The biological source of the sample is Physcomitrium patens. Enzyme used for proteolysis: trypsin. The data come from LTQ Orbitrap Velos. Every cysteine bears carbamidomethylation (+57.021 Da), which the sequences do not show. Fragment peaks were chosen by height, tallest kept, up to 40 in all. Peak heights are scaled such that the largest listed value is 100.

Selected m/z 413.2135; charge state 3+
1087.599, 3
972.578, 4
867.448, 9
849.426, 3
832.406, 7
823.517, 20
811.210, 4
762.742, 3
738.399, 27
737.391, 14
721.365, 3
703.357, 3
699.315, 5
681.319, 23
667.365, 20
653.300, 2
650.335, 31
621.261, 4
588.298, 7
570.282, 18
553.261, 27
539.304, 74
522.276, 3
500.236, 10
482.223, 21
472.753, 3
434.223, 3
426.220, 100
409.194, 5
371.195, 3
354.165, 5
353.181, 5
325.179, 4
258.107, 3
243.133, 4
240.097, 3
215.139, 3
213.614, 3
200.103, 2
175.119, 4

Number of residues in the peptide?
Residue count: 11.

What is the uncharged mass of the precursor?
M = (m/z − 1.00728) × 3 = 1236.619 Da.

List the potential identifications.
QELEAQLGGHR, probability 0.99

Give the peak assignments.
y1: 175.119
internal AQ: 200.103
y4++: 213.614
internal EL-CO: 215.139
b2-H2O: 240.097
internal EL: 243.133
b2: 258.107
b3-H2O: 353.181
b3-NH3: 354.165
b3: 371.195
y4-NH3: 409.194
y4: 426.220
y8++: 434.223
b4-H2O: 482.223
b4: 500.236
y5-NH3: 522.276
y5: 539.304
b5-H2O: 553.261
y6-NH3: 650.335
y6: 667.365
b6-H2O: 681.319
y7-NH3: 721.365
y7: 738.399
y8-H2O: 849.426
y8: 867.448

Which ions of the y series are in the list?
y1, y4, y5, y6, y7 and y8.

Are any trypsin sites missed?
Zero missed sites.

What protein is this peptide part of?
Uncharacterized protein (PHYPA_017481, A0A2K1JM83), residues 220 to 230.